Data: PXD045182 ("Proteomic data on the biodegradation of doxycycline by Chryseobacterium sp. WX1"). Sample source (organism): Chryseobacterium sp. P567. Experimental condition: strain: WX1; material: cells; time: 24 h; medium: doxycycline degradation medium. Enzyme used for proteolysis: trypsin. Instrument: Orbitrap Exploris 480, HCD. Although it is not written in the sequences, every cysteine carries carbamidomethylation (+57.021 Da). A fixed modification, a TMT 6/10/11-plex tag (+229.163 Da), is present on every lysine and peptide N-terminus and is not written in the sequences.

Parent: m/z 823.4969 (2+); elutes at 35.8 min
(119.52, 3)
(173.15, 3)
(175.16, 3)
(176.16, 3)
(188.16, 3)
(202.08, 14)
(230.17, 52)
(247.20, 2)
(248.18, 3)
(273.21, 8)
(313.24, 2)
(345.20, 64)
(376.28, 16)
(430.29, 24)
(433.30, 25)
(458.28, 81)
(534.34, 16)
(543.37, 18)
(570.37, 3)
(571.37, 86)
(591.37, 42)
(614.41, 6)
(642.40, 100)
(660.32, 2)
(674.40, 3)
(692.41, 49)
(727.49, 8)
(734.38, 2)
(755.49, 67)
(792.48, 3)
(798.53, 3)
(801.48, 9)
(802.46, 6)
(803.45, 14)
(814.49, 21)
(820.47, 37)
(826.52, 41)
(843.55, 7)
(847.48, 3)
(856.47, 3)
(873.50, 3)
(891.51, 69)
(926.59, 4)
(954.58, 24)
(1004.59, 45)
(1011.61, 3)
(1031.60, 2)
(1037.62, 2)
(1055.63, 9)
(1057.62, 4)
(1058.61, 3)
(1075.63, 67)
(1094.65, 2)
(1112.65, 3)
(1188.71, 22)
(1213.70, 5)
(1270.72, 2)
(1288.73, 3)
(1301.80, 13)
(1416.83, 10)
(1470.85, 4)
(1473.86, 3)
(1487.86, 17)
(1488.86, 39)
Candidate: DLIALAQTGTGK - 0.99
Modified residues: only the fixed ones | Chemical formula: C67[13C]8H130N16[15N]2O22 | Monoisotopic mass: 1644.9816 Da | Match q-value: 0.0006
Annotation:
230.17: cleaved tag
345.20: b1
376.28: y1
430.29: a2
433.30: y2
458.28: b2
534.34: y3
543.37: a3
571.37: b3
591.37: y4
614.41: a4
642.40: b4
674.40: y5-H2O
692.41: y5
727.49: a5
755.49: b5
798.53: a6
802.46: y6-H2O
803.45: y6-NH3
814.49: p-H2O^2+
820.47: y6
826.52: b6
873.50: y7-H2O
891.51: y7
926.59: a7
954.58: b7
1004.59: y8
1037.62: b8-H2O
1055.63: b8
1057.62: y9-H2O
1058.61: y9-NH3
1075.63: y9
1094.65: b9-H2O
1112.65: b9
1188.71: y10
1213.70: b10
1270.72: b11
1301.80: y11